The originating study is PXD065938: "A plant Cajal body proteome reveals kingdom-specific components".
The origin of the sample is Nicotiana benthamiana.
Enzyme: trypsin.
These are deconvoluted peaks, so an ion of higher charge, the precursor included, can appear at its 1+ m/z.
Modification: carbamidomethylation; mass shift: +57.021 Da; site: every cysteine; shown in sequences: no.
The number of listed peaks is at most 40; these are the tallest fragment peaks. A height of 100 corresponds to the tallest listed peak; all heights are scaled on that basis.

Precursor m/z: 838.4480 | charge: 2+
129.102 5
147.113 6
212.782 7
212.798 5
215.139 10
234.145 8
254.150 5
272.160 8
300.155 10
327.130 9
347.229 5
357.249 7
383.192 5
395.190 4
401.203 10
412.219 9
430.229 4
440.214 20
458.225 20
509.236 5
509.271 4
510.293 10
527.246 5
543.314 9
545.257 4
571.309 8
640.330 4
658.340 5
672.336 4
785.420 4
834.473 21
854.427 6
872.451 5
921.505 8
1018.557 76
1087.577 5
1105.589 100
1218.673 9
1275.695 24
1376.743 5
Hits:
- LASEGLSVSSALLDGEK (prob. 0.85)
Molecular formula: C71H122N18O28
Calculated monoisotopic mass: 1674.8676 Da
Precursor mass error: +8.3 ppm
Share of listed intensity explained: 25%
Backbone bonds with an ion: 6 of 16
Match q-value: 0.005
Specificity: one end was not made by the enzyme
Order not fixed by the main ion series: L1-S3, V8-E16
Peaks accounted for:
129.102  y1-H2O+
147.113  y1+
254.150  b3-H2O+
272.160  b3+
300.155  int EGL
383.192  b4-H2O+
401.203  b4+
430.229  a5+
440.214  b5-H2O+
458.225  b5+
543.314  a6+
571.309  b6+
640.330  b7-H2O+
658.340  b7+